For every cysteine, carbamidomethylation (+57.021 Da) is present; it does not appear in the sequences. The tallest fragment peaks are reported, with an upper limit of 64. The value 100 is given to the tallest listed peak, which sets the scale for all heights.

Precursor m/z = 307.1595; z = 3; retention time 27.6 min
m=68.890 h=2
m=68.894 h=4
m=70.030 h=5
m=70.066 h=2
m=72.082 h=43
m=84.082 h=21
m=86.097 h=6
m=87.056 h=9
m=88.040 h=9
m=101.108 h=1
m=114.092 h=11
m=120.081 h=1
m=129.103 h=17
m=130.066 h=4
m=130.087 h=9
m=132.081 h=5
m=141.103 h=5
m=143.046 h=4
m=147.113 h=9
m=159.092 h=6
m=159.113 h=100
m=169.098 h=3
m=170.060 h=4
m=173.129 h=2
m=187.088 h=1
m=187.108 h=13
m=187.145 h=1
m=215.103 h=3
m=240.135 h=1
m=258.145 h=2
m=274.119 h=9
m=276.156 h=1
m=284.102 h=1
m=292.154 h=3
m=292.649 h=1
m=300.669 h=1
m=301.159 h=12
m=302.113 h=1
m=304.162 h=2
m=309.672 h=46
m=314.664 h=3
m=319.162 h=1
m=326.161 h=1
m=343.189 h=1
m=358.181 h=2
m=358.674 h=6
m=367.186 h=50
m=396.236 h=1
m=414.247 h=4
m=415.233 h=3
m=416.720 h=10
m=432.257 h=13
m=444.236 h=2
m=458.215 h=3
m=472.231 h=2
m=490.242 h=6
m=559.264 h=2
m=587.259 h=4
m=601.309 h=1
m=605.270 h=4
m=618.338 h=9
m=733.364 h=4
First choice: SVDWREK [99%]
Modifications: none
Elemental formula: C40H62N12O13
Calculated monoisotopic mass: 918.4559 Da
Intensity explained: 81%
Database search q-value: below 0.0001
Observed mass: 918.457 Da
Interpreted peaks:
147.113	y1
276.156	y2
432.257	y3
618.338	y4
309.672	y4 2+
733.364	y5
367.186	y5 2+
416.720	y6 2+
187.108	b2
129.103	y1-H2O
130.087	y1-NH3
258.145	y2-H2O
414.247	y3-H2O
415.233	y3-NH3
601.309	y4-NH3
300.669	y4-H2O 2+
358.181	y5-H2O 2+
358.674	y5-NH3 2+
169.098	b2-H2O
159.113	a2
301.159	precursor-H2O 3+
215.103	internal VD
274.119	internal DW-CO
302.113	internal DW
343.189	internal WR
458.215	internal DWR
472.231	internal WRE
587.259	internal DWRE
72.082	imm V
84.082	imm K-NH3
88.040	imm D
101.108	imm K
159.092	imm W

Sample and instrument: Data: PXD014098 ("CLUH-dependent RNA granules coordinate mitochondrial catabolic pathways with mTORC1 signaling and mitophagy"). The sample is from Mus musculus. Recorded for this sample: material: primary hepatocytes; genotype: liver-specific Cluh knockout. Enzymatic digestion was performed using trypsin. These are HCD spectra acquired on Q Exactive.